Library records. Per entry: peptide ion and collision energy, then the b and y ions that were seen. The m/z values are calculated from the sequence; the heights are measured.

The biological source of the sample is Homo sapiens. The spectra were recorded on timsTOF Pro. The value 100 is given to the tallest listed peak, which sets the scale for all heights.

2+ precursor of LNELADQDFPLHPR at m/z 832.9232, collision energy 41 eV
272.172 100 y(2)
357.177 47 b(3)
409.231 16 y(3)
470.261 41 b(4)
522.315 50 y(4)
619.367 65 y(5)
766.436 46 y(6)
881.463 31 y(7)
1009.521 15 y(8)
1124.548 31 y(9)
1195.585 16 y(10)
1393.675 16 b(12)

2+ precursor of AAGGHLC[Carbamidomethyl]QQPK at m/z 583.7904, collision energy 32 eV
660.313 100 y(5)
667.298 91 b(7)
773.397 78 y(6)
795.357 69 b(8)
910.456 60 y(7)
923.415 85 b(9)
1024.499 42 y(9)

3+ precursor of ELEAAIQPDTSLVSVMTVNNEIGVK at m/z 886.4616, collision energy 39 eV
443.214 59 b(4)
514.251 51 b(5)
552.790 82 y(10)^2+
627.335 54 b(6)
659.372 51 y(6)
755.393 42 b(7)
773.415 31 y(7)
872.484 73 y(8)
973.531 100 y(9)
1016.025 61 y(19)^2+
1068.521 34 b(10)
1104.572 41 y(10)
1203.640 56 y(11)

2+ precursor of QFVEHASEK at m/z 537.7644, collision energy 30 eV
434.225 89 y(4)
571.283 65 y(5)
700.326 100 y(6)
799.394 17 y(7)
928.416 81 b(8)
946.463 60 y(8)

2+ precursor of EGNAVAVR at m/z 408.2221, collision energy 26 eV
301.114 23 b(3)
345.224 62 y(3)
444.293 100 y(4)
515.330 59 y(5)
629.373 36 y(6)
686.394 56 y(7)

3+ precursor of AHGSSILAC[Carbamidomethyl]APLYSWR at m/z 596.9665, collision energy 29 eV
362.692 100 y(5)^2+
440.189 72 b(5)
448.230 39 y(3)
553.273 74 b(6)
611.294 71 y(4)
666.357 93 b(7)
724.378 54 y(5)
737.394 84 b(8)
821.430 94 y(6)
892.468 66 y(7)
968.462 60 b(10)
1052.498 54 y(8)
1123.535 35 y(9)

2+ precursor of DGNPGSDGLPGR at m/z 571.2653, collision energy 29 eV
442.277 34 y(4)
499.299 35 y(5)
528.205 63 b(6)
614.326 43 y(6)
700.253 11 b(8)
701.358 49 y(7)
758.379 100 y(8)
855.432 59 y(9)

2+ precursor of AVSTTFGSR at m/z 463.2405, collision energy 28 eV
466.241 100 y(4)
607.309 54 b(6)
668.336 24 y(6)
755.368 49 y(7)
854.437 39 y(8)

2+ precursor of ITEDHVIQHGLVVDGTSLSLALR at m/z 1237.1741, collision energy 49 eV
596.267 100 b(5)
695.336 69 b(6)
808.420 42 b(7)
917.541 46 y(9)
936.479 25 b(8)
1230.705 66 y(12)
1343.789 48 y(13)
1556.807 43 b(14)